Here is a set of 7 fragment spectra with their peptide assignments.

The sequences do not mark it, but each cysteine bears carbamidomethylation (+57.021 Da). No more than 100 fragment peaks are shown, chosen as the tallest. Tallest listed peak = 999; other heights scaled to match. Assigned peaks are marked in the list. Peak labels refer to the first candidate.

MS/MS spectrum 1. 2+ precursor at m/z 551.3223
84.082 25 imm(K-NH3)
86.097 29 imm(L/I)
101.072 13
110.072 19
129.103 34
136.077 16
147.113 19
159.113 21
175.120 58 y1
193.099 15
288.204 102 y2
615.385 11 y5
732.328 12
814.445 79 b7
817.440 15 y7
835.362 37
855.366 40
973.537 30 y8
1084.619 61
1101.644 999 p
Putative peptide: KRSDVVEIR
How sure: secure

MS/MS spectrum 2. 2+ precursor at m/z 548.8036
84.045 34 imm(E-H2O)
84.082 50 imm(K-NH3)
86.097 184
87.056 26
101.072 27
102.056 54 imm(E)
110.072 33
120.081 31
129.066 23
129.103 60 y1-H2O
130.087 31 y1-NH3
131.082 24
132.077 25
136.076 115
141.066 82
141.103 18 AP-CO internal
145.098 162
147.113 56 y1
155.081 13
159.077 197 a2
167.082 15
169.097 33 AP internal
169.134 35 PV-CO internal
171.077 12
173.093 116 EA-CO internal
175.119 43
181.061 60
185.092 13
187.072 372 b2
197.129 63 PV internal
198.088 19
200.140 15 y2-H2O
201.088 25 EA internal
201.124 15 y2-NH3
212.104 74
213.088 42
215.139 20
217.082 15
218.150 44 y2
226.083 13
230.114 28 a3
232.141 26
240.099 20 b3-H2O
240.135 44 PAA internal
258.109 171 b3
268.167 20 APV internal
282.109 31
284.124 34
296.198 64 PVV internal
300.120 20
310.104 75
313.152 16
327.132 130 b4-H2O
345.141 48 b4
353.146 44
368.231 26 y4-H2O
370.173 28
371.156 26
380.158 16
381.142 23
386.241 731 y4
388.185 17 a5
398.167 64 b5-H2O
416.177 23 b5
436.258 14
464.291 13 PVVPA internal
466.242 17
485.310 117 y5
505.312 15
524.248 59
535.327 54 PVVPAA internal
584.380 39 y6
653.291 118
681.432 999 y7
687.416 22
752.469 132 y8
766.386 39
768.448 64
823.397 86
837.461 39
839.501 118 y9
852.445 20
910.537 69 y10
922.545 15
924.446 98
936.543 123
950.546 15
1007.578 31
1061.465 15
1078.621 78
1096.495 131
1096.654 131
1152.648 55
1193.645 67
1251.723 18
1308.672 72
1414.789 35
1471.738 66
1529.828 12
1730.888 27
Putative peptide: GEASAPVVPAAK
How sure: secure

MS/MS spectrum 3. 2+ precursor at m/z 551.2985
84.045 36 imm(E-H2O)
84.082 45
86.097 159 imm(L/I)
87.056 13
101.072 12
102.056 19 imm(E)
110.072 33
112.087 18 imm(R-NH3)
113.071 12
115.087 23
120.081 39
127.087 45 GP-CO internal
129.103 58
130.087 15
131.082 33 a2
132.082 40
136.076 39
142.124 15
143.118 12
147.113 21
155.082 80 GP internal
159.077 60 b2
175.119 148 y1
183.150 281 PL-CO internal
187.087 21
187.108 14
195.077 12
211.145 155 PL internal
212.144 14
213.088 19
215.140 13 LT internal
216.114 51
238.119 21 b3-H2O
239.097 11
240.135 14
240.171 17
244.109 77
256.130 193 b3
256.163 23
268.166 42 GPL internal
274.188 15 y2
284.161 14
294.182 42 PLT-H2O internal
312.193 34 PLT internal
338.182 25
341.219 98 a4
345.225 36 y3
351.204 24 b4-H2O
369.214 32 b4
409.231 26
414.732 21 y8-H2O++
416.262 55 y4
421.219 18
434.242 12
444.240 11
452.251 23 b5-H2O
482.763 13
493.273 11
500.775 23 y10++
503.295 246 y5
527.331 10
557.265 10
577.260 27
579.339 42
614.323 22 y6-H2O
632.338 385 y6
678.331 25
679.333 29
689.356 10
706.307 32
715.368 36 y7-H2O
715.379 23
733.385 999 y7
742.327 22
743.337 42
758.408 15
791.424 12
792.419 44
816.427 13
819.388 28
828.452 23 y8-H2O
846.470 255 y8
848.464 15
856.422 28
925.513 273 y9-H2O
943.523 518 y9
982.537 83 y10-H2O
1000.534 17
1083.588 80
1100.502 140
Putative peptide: TGPLTESAAVR
How sure: secure

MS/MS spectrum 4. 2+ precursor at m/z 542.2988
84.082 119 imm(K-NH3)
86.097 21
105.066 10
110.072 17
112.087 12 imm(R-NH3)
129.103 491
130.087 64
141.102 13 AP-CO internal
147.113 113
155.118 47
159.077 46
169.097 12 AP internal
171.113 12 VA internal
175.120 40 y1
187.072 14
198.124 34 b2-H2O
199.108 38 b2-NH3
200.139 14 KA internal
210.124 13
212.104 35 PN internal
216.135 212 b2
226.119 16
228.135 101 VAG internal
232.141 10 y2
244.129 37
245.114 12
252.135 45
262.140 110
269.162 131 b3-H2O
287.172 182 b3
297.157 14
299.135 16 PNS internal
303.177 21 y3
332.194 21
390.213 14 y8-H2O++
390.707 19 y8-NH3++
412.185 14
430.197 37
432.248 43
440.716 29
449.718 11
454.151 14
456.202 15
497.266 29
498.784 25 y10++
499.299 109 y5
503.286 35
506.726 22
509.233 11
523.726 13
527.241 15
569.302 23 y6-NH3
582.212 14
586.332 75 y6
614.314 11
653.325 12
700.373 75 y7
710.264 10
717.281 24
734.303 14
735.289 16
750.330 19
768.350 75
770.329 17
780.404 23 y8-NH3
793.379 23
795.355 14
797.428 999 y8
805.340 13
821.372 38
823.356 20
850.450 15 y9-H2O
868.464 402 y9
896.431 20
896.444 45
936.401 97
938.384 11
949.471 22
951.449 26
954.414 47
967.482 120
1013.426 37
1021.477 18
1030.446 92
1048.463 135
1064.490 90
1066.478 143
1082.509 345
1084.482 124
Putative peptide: SKAPNSPVAGR
How sure: secure

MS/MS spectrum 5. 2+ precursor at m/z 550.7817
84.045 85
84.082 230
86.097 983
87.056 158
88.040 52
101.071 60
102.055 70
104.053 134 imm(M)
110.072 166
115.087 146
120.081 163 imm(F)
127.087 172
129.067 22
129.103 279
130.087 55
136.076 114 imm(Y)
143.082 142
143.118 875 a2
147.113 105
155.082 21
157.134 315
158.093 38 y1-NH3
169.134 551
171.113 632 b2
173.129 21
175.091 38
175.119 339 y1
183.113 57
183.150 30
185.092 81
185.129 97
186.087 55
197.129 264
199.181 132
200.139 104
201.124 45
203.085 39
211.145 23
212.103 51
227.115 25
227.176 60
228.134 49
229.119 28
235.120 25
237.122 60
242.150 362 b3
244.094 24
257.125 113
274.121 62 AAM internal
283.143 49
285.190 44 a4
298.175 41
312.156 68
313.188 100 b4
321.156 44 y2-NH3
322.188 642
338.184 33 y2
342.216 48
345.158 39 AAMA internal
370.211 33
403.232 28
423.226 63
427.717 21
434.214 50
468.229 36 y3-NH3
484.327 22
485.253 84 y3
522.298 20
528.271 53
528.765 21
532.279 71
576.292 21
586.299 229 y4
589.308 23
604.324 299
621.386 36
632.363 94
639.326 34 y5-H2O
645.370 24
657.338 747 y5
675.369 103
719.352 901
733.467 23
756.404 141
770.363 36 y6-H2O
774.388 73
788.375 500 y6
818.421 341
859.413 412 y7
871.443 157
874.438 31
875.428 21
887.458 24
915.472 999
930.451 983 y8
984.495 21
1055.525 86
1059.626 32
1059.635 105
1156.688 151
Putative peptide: AVAAMATFYR
How sure: secure

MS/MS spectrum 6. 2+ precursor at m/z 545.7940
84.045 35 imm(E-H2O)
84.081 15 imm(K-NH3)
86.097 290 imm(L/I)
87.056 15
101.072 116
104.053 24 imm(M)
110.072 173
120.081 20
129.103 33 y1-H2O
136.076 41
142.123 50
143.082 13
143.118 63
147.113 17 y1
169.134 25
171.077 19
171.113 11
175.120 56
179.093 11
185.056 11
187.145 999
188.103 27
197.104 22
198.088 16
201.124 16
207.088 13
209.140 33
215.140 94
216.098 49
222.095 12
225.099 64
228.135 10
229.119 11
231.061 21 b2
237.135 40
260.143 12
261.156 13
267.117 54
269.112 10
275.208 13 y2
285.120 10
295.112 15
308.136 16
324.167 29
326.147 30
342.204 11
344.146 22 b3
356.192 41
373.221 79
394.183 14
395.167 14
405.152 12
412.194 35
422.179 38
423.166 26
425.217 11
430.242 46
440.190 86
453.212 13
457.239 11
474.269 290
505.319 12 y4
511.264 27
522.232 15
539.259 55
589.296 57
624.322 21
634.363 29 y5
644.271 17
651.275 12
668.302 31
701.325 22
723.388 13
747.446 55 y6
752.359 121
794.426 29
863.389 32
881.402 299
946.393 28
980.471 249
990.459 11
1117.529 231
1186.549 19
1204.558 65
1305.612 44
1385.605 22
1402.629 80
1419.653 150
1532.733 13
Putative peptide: DDIIEVMKK
How sure: probable

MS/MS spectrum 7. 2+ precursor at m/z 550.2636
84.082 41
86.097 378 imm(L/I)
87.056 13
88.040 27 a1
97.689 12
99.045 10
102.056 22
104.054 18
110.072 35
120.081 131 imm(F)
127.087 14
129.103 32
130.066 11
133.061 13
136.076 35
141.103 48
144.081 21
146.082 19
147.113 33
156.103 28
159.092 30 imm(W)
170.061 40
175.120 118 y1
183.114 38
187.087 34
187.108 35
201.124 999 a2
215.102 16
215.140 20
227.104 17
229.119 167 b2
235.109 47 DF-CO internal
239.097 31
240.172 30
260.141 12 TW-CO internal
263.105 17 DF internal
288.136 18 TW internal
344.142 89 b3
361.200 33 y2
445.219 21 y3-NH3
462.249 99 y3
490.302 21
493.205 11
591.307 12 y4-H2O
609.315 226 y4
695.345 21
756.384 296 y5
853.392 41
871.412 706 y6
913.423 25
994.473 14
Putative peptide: DIDFFTWR
How sure: secure

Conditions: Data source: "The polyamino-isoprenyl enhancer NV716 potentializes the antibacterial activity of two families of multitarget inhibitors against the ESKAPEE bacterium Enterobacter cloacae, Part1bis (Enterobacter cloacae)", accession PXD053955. The specimen is from Enterobacter cloacae. Sample details: strain: ATCC 23355; material: cell lysate; extract: streptavidin enrichment of click-labelled proteins. Enzyme: trypsin. The mass spectrometer used for acquisition was Q Exactive Plus. Processing: isotope clusters collapsed and converted to charge 1; other peaks left as measured.